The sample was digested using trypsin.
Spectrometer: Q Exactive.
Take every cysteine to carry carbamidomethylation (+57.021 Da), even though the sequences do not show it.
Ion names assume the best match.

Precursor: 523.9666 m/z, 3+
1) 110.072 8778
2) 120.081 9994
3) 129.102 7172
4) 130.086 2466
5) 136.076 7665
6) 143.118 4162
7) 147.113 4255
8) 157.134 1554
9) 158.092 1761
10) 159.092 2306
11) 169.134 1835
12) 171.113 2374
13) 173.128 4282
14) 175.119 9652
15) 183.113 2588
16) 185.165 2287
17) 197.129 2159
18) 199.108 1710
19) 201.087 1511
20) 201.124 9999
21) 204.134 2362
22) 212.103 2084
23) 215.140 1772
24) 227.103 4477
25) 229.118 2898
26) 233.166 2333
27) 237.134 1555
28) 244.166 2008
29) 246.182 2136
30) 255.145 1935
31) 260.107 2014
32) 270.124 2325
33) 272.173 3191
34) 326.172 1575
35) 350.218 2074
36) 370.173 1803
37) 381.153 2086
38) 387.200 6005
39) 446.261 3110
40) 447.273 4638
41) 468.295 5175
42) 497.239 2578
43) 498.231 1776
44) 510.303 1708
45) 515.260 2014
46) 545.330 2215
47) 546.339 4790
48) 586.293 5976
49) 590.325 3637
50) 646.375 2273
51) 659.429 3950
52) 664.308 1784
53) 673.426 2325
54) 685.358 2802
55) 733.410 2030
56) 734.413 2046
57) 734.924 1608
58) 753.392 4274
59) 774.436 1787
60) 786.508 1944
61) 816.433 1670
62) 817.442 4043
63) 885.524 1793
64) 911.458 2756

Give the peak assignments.
y1 175.119, H immonium 110.072, y3 387.200, y5 586.293, b5 546.339, b4 447.273, b6 659.429, y6 685.358, y8 911.458, y4-H2O 497.239, b2 197.129, internal VLH 350.218, y4 515.260, a2 169.134, y3-NH3 370.173, b8 885.524, y4-NH3 498.231, y1-NH3 158.092, internal PEV 326.172

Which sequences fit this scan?
PVLHVLPEVAQPDR
Match confidence: 0.99

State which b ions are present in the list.
b2, b4, b5, b6 and b8.